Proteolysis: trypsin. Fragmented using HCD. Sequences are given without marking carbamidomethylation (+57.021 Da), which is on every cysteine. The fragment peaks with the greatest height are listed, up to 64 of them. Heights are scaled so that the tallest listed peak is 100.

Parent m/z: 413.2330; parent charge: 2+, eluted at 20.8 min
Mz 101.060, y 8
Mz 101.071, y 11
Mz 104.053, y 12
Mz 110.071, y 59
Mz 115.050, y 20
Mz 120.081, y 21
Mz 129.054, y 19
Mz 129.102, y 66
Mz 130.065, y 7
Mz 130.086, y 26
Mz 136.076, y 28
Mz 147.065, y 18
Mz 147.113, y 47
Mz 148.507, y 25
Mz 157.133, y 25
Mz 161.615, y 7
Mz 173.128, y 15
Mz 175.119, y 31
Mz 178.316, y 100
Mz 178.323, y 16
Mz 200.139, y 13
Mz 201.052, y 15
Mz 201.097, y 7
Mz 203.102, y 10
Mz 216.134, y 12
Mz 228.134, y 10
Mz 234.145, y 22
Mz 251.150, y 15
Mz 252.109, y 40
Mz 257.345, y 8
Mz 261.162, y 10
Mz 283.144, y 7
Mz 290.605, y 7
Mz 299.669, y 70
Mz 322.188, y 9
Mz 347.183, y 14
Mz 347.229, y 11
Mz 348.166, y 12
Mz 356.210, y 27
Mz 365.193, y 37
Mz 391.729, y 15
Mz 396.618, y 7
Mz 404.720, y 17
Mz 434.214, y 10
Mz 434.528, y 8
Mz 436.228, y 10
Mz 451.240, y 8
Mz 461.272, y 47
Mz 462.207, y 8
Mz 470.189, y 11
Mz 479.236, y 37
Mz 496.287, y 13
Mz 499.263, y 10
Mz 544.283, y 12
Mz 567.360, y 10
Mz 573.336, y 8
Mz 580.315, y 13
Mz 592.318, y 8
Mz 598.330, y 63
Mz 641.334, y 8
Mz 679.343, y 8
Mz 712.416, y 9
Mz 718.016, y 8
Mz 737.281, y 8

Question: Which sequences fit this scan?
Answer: [Carbamyl]-ALHNLSK [very likely]

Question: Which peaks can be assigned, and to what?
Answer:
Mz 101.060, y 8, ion ?
Mz 101.071, y 11, ion ?
Mz 104.053, y 12, ion ?
Mz 110.071, y 59, ion immonium H
Mz 115.050, y 20, ion b1
Mz 120.081, y 21, ion ?
Mz 129.054, y 19, ion ?
Mz 129.102, y 66, ion y1-18
Mz 130.065, y 7, ion ?
Mz 130.086, y 26, ion y1-17
Mz 136.076, y 28, ion ?
Mz 147.065, y 18, ion ?
Mz 147.113, y 47, ion y1
Mz 148.507, y 25, ion ?
Mz 157.133, y 25, ion ?
Mz 161.615, y 7, ion ?
Mz 173.128, y 15, ion ?
Mz 175.119, y 31, ion ?
Mz 178.316, y 100, ion ?
Mz 178.323, y 16, ion ?
Mz 200.139, y 13, ion a2
Mz 201.052, y 15, ion ?
Mz 201.097, y 7, ion ?
Mz 203.102, y 10, ion ?
Mz 216.134, y 12, ion y2-18
Mz 228.134, y 10, ion b2
Mz 234.145, y 22, ion y2
Mz 251.150, y 15, ion internal LH
Mz 252.109, y 40, ion internal HN
Mz 257.345, y 8, ion ?
Mz 261.162, y 10, ion ?
Mz 283.144, y 7, ion ?
Mz 290.605, y 7, ion ?
Mz 299.669, y 70, ion y5(2+)
Mz 322.188, y 9, ion ?
Mz 347.183, y 14, ion b3-18
Mz 347.229, y 11, ion y3
Mz 348.166, y 12, ion ?
Mz 356.210, y 27, ion y6(2+)
Mz 365.193, y 37, ion b3
Mz 391.729, y 15, ion ?
Mz 396.618, y 7, ion ?
Mz 404.720, y 17, ion precursor-17(2+)
Mz 434.214, y 10, ion ?
Mz 434.528, y 8, ion ?
Mz 436.228, y 10, ion ?
Mz 451.240, y 8, ion a4
Mz 461.272, y 47, ion y4
Mz 462.207, y 8, ion b4-17
Mz 470.189, y 11, ion ?
Mz 479.236, y 37, ion b4
Mz 496.287, y 13, ion ?
Mz 499.263, y 10, ion ?
Mz 544.283, y 12, ion ?
Mz 567.360, y 10, ion ?
Mz 573.336, y 8, ion ?
Mz 580.315, y 13, ion y5-18
Mz 592.318, y 8, ion b5
Mz 598.330, y 63, ion y5
Mz 641.334, y 8, ion ?
Mz 679.343, y 8, ion ?
Mz 712.416, y 9, ion ?
Mz 718.016, y 8, ion ?
Mz 737.281, y 8, ion ?

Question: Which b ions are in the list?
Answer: b1, b2, b3, b4 and b5.